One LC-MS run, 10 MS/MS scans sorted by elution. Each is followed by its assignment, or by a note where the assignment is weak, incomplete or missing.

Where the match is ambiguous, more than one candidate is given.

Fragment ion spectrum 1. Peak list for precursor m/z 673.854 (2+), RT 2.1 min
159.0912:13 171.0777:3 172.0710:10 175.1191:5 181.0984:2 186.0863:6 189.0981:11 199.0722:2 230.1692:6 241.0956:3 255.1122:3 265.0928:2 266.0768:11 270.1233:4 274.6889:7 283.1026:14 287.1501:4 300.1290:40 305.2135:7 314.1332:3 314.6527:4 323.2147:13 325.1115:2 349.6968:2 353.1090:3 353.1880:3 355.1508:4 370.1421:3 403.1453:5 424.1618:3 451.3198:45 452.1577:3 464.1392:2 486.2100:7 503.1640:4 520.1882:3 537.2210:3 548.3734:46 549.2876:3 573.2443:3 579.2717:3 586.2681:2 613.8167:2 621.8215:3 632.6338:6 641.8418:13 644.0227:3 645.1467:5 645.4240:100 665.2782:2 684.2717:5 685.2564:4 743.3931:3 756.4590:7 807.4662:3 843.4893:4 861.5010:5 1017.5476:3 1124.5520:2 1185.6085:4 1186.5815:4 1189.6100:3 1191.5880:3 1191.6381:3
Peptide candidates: not identified

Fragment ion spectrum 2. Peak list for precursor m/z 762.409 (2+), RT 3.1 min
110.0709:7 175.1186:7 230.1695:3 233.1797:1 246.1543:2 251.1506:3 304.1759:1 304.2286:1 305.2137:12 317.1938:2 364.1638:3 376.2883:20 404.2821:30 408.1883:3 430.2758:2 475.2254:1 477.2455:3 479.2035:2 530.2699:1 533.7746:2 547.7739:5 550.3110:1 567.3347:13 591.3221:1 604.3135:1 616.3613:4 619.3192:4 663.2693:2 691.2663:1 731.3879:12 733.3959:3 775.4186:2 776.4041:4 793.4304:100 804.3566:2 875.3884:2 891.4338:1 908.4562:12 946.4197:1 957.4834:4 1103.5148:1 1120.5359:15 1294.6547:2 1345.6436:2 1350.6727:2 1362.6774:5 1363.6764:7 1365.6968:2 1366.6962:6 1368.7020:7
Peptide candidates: {"[TMTpro]-VPDDPEHLAAR": "confident"}
Intensity explained: 82% | Bond coverage: 8 of 10 | From protein: Lambda-crystallin homolog (CRYL1, Q9Y2S2) | Residues: 288-298
Labelled peaks: H immonium 110.0709, y1 175.1186, y2 246.1543, internal HL 251.1506, tag ion 305.2137, y3 317.1938, internal PEH 364.1638, a1 376.2883, b1 404.2821, y4 430.2758, internal PEHL 477.2455, b7^2 547.7739, y5-17 550.3110, y5 567.3347, b8^2 604.3135, b3 616.3613, internal PEHLAA 619.3192, internal PDDPEH 691.2663, b4 731.3879, y7-18 775.4186, y7-17 776.4041, y7 793.4304, y8-17 891.4338, y8 908.4562, b6 957.4834, y10-17 1103.5148, y10 1120.5359

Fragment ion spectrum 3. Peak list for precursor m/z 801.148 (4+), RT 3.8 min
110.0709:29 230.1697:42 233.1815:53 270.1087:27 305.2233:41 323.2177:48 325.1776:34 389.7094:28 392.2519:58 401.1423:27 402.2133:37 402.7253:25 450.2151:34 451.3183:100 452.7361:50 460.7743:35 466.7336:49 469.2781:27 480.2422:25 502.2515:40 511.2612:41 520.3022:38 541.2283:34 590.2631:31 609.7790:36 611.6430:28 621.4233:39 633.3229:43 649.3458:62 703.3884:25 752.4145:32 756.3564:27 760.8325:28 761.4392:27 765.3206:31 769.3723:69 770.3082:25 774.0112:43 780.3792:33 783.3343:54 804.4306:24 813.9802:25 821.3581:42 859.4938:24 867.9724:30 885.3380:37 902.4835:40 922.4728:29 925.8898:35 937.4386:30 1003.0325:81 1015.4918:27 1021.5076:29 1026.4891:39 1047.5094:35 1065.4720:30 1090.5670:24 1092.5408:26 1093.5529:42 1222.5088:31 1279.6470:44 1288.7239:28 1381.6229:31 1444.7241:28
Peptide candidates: {"[TMTpro]-SQEATEAAPSC[Carbamidomethyl]VGDM[Oxidation]ADTPRDAGLK[TMTpro]": "probable"}
Intensity explained: 14% | Bond coverage: 7 of 24 | From protein: Septin-9 (SEPTIN9, Q9UHD8) | Residues: 238-262
Labelled peaks: y1 451.3183, b2 520.3022, y3 621.4233, b3 649.3458, y24^3 937.4386, b7 1021.5076, b8 1092.5408

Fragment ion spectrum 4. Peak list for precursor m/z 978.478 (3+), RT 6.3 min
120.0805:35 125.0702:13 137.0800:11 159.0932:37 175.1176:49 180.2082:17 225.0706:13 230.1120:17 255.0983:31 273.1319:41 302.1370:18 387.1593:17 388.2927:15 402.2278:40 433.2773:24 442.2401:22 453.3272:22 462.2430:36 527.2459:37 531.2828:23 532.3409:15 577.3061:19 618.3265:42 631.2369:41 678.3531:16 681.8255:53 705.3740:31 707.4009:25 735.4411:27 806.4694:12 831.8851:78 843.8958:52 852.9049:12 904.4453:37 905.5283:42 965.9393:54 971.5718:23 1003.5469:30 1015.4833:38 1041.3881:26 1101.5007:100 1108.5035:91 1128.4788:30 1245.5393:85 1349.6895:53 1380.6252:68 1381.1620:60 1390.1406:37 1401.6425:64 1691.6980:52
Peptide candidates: {"[TMTpro]-QVWGEVPEPSDRSEEPETPAAYR": "probable"}
Intensity explained: 27% | Bond coverage: 8 of 22 | From protein: Ubiquinol-cytochrome c reductase complex assembly factor 4 (UQCC4, Q4G0I0) | Residues: 107-129
Labelled peaks: W immonium 159.0932, y1 175.1176, b1 433.2773, y4-18 462.2430, b2 532.3409, y5 577.3061, y6 678.3531, y15-18^2 843.8958, y8 904.4453, y17^2 965.9393, b6 1003.5469, b15^2 1015.4833, y20^2 1108.5035

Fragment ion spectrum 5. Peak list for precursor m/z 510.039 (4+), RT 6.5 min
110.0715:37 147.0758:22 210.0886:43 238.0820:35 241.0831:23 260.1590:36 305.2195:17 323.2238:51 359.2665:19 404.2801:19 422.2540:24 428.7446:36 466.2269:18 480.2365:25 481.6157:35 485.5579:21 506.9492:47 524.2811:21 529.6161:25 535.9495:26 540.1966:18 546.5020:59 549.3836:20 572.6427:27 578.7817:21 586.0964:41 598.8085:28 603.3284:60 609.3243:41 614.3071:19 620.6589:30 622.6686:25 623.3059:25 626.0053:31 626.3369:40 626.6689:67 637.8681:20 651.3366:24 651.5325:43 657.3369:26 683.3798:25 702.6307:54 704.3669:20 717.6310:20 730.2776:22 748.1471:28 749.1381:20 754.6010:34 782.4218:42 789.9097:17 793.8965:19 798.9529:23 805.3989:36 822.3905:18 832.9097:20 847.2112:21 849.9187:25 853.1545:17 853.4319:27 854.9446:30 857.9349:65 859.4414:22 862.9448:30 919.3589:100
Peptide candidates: unassigned

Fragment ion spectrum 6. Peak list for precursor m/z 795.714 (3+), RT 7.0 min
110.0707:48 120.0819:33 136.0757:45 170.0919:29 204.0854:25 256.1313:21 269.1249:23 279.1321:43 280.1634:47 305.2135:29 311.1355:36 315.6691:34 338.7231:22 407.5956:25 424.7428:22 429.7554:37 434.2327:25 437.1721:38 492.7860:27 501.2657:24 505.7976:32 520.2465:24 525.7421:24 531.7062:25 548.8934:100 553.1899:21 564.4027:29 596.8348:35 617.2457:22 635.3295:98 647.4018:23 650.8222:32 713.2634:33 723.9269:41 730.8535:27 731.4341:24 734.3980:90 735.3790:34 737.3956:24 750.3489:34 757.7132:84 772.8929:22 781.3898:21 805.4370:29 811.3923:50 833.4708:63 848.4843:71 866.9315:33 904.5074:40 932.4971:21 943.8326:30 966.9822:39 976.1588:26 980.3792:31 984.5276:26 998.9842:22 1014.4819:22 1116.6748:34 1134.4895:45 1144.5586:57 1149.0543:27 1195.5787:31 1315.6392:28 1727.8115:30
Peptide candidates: {"[TMTpro]-NSEVVAGTGDQC[Carbamidomethyl]LPFDDTR": "probable"}
Intensity explained: 19% | Bond coverage: 5 of 18 | From protein: Teneurin-4 (TENM4, Q6N022) | Residues: 1317-1335
Labelled peaks: F immonium 120.0819, tag ion 305.2135, b3 635.3295, b4 734.3980, y6 750.3489, b5 833.4708, b6 904.5074, y9-17 1134.4895

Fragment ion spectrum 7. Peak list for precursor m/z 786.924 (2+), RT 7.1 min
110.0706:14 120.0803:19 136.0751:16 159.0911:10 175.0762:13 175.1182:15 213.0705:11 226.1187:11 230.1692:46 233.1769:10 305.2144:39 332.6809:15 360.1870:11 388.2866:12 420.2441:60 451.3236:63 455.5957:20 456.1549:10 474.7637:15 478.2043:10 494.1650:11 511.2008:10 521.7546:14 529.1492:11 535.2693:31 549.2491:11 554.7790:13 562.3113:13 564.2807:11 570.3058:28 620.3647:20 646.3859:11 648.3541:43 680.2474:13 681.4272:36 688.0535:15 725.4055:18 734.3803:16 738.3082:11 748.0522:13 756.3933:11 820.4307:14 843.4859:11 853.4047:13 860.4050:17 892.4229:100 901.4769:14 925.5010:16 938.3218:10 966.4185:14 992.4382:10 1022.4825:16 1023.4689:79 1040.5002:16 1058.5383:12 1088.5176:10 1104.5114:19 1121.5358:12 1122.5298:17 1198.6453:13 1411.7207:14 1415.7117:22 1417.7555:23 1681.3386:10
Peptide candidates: unidentified

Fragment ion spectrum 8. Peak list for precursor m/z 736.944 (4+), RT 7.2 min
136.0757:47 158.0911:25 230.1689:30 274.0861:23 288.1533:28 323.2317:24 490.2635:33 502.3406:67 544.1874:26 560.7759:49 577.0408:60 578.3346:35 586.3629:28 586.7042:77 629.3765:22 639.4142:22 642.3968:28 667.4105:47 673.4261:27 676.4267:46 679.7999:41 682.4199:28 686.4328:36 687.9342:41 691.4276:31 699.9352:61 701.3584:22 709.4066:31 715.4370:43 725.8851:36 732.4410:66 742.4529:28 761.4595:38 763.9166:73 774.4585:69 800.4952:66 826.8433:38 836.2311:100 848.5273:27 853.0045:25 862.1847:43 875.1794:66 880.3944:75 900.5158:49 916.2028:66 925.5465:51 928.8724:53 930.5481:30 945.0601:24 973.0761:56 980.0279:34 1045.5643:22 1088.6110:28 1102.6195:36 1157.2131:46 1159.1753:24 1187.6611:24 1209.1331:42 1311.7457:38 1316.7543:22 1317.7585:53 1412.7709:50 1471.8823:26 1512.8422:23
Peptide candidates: {"[TMTpro]-YTK[TMTpro]K[TMTpro]VPQVSTPTLVEVSR": "probable"}
Intensity explained: 18% | Bond coverage: 6 of 17 | From protein: Albumin (ALB, P02768) | Residues: 435-452
Labelled peaks: Y immonium 136.0757, y1-17 158.0911, y4 490.2635, b7^3 586.7042, b10^3 682.4199, prec-18^4 732.4410, b15^3 862.1847, y8 900.5158, y10 1088.6110, y11 1187.6611, y13 1412.7709

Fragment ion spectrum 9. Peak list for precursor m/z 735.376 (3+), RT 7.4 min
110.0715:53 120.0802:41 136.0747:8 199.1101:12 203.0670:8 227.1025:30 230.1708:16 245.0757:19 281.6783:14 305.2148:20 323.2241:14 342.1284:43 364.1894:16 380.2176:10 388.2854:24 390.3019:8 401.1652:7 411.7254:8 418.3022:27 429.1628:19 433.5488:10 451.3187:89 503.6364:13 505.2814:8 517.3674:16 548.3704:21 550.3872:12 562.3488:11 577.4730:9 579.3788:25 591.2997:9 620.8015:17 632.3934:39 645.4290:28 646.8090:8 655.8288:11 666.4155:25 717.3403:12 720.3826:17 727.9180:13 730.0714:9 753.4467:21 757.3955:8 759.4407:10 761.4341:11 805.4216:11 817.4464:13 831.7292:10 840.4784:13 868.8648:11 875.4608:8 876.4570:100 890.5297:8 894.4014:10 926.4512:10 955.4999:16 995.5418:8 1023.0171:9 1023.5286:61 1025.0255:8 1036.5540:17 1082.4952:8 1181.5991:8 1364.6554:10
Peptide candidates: {"[TMTpro]-LVDEDFPEDSSSQK[TMTpro]": "confident"}
Intensity explained: 59% | Bond coverage: 12 of 13 | From protein: RAB7A-interacting MON1-CCZ1 complex subunit 1 (RIMOC1, A6NDU8) | Residues: 82-95
Labelled peaks: F immonium 120.0802, internal DS 203.0670, internal PE 227.1025, internal DE 245.0757, y2-17^2 281.6783, tag ion 305.2148, internal PED 342.1284, a1 390.3019, b1 418.3022, internal PEDS 429.1628, y1 451.3187, b2 517.3674, y2-17 562.3488, y2 579.3788, y8^2 591.2997, b3 632.3934, y9-18^2 655.8288, y3 666.4155, y4 753.4467, b4 761.4341, y5 840.4784, b5 876.4570, y6 955.4999, a6 995.5418, b6 1023.5286, y8 1181.5991, b9 1364.6554

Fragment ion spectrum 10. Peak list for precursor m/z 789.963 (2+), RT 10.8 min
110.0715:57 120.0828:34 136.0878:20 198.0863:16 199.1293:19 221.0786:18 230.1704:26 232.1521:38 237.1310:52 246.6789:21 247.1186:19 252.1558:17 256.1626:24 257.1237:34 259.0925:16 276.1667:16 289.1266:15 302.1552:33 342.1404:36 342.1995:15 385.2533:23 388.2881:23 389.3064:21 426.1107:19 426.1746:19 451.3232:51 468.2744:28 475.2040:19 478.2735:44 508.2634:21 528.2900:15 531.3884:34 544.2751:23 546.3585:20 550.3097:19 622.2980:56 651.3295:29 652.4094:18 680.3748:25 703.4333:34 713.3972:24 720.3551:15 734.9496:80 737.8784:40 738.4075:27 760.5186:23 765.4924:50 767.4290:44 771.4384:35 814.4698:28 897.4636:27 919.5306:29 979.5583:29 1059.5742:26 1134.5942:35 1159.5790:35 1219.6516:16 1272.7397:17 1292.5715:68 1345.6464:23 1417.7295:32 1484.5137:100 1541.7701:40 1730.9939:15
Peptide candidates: {"[TMTpro]-YIAITMMK[TMTpro]": "probable"}
Intensity explained: 12% | Bond coverage: 5 of 7 | From protein: E3 ubiquitin-protein ligase MYCBP2 (MYCBP2, O75592) | Residues: 2370-2377
Labelled peaks: y1 451.3232, b1 468.2744, b3 652.4094, y3 713.3972, b4 765.4924, y4 814.4698, b6-18 979.5583

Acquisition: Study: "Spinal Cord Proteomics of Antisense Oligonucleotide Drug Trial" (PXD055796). Derived from Homo sapiens. Post-mortem spinal cord tissue from C9orf72 ALS patients treated with the antisense oligonucleotide BIIB078, untreated C9orf72 ALS cases and controls was profiled by global proteomics to assess target engagement and proteome changes. Samples were TMT-multiplexed in two batches, each fractionated offline by high-pH reversed-phase chromatography. Sample details: run type: fraction series; material: spinal cord tissue; extract: high-pH reversed-phase peptide fraction; fraction: 43. The digestion used trypsin. MS2 spectra: HCD, acquired on Orbitrap Astral.